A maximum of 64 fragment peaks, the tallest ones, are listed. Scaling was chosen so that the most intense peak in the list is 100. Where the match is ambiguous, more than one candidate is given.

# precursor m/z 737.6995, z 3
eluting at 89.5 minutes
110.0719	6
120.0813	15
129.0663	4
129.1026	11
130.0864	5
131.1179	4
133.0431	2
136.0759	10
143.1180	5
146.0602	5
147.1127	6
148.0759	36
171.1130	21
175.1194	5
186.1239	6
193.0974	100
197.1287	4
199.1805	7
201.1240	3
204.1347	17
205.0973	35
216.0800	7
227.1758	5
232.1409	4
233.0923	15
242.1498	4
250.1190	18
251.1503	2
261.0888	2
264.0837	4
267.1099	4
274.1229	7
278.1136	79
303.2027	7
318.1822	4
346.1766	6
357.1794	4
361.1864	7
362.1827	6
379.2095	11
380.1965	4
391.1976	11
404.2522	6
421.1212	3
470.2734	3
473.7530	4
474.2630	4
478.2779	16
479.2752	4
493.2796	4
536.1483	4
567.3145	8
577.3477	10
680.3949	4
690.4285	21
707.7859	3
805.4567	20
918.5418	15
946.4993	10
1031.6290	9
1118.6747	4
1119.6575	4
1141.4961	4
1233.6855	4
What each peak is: y1 = 147.1127 | y2 = 204.1347 | y3 = 303.2027 | y4 = 404.2522 | y5 = 567.3145 | y6 = 680.3949 | y8 = 946.4993 | y8²⁺ = 473.7530 | b2 = 278.1136 | b3 = 391.1976 | y1-H2O = 129.1026 | y1-NH3 = 130.0864 | y2-H2O = 186.1239 | a1 = 193.0974 | a2 = 250.1190 | internal GI-CO = 143.1180 | internal GI = 171.1130 | internal II-CO = 199.1805 | internal TV = 201.1240 | internal II = 227.1758 | internal IH = 251.1503 | internal ME = 261.0888 | internal HE = 267.1099 | internal IC[+57.0215] = 274.1229 | internal C[+57.0215]ME = 421.1212 | internal LIHE = 493.2796 | internal C[+57.0215]MED = 536.1483 | imm H = 110.0719 | imm C(cam) = 133.0431 | imm Y = 136.0759
Hits:
* [+57.0215]-YGIIC[+57.0215]MEDLIHEIYTVGK [leaning]

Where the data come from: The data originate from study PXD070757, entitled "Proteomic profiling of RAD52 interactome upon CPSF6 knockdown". The material is from Homo sapiens. Conditions of this sample: strain: HEK293T; material: cells; genotype: control shRNA; treatment: RAD52-FLAG bait; extract: anti-FLAG immunoprecipitation. Digestion protease: trypsin. Precursors were fragmented using HCD; instrument: Q Exactive.